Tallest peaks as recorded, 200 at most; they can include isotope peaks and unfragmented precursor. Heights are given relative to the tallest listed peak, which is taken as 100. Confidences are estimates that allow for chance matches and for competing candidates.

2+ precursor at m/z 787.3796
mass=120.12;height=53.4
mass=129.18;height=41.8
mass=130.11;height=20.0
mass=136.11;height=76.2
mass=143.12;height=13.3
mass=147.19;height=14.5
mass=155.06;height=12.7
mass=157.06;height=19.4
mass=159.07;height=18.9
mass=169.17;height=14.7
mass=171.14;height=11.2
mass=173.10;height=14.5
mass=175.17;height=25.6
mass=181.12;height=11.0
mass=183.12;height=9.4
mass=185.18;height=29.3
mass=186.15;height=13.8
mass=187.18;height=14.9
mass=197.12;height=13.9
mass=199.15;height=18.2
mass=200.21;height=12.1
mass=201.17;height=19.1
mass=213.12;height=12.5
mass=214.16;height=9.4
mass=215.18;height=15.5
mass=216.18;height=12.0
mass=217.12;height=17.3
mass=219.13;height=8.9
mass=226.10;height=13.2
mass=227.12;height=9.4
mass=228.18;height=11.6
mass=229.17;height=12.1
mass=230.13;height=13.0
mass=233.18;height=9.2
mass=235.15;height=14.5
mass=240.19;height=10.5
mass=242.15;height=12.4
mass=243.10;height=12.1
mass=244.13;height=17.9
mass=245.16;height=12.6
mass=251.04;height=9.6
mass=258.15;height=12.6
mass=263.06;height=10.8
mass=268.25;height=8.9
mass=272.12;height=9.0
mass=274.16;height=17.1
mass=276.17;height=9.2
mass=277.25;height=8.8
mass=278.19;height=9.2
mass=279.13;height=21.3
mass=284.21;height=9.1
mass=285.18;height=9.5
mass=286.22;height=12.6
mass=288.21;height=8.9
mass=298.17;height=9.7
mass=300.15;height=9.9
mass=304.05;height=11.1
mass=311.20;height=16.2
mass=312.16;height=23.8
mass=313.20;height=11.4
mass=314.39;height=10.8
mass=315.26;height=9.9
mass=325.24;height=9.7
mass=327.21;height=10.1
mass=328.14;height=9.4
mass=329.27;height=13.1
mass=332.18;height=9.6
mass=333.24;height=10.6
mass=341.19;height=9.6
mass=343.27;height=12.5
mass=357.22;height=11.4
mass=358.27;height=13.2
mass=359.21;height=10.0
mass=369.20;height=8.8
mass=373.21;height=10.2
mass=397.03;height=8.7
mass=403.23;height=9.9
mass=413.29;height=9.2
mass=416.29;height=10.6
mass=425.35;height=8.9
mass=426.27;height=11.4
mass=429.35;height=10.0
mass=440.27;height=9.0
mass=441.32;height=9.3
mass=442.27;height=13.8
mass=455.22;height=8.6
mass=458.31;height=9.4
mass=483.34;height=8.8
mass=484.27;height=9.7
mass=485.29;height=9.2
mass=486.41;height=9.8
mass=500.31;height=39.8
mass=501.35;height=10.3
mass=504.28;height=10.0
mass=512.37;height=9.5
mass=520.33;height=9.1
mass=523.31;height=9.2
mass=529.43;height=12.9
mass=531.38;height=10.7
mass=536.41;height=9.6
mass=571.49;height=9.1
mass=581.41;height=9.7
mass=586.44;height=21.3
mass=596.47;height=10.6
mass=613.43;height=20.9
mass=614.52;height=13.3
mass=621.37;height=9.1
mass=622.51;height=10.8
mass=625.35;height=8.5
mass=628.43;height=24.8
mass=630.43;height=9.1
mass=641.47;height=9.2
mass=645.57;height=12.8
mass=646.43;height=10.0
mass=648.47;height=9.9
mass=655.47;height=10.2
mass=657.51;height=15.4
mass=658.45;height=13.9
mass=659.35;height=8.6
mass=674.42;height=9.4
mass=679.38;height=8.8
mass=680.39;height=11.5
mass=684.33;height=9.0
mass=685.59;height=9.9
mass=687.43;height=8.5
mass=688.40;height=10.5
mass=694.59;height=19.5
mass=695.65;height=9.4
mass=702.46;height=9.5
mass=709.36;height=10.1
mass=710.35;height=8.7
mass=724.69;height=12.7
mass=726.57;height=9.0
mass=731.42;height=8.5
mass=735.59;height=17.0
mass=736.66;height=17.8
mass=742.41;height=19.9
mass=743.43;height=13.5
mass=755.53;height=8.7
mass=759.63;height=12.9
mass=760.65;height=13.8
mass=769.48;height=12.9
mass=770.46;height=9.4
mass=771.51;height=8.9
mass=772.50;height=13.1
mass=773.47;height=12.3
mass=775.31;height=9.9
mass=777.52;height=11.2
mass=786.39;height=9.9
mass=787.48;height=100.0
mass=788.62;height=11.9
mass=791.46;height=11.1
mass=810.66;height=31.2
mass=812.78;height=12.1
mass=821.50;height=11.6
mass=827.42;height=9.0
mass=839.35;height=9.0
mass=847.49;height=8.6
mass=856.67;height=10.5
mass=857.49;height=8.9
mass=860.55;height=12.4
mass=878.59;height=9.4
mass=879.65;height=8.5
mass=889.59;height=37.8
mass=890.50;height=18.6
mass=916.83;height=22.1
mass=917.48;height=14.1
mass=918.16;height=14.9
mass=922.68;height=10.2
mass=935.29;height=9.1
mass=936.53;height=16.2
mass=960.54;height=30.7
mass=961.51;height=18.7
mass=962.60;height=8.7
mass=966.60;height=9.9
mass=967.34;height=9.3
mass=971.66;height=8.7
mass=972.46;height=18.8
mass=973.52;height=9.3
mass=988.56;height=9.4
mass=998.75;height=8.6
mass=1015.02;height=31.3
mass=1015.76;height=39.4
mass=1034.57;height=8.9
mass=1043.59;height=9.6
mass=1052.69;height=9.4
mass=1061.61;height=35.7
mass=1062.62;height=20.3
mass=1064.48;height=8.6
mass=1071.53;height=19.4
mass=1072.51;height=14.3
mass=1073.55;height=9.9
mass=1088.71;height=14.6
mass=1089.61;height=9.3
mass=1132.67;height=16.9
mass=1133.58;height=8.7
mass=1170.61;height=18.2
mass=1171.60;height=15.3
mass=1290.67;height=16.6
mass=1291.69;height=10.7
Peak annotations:
175.17 → y1
274.16 → y2
403.23 → y3
500.31 → y4
613.43 → y5
742.41 → y6
889.59 → y7
960.54 → y8
1061.61 → y9
1132.67 → y10
279.13 → b2
442.27 → b3
120.12 → imm. F
501.35 → y4 iso1
890.50 → y7 iso1
1062.62 → y9 iso1
1133.58 → y10 iso1
ID: YDYATAFEIPEVR
Probability: 0.99
Theoretical neutral mass: 1572.7460 Da
Mass error: -0.9 ppm
Matched intensity: 14%
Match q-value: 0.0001
Protein: Uncharacterized protein (A0A913Y8N3)
Protein's organism: Exaiptasia diaphana
Observed mass: 1572.745 Da
Order not shown by the fragments: Y1-D2

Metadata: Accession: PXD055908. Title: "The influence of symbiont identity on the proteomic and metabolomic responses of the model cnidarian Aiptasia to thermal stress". The biological source of the sample is Exaiptasia diaphana. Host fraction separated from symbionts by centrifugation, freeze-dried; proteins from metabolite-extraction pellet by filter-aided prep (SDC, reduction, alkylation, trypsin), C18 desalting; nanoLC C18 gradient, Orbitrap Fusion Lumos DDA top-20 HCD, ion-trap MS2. Sample conditions: material: host tissue fraction (symbionts removed). The proteins were cleaved with trypsin. Acquired on Orbitrap Fusion Lumos with HCD. Fragment masses are of low resolution, good to about 0.5 m/z.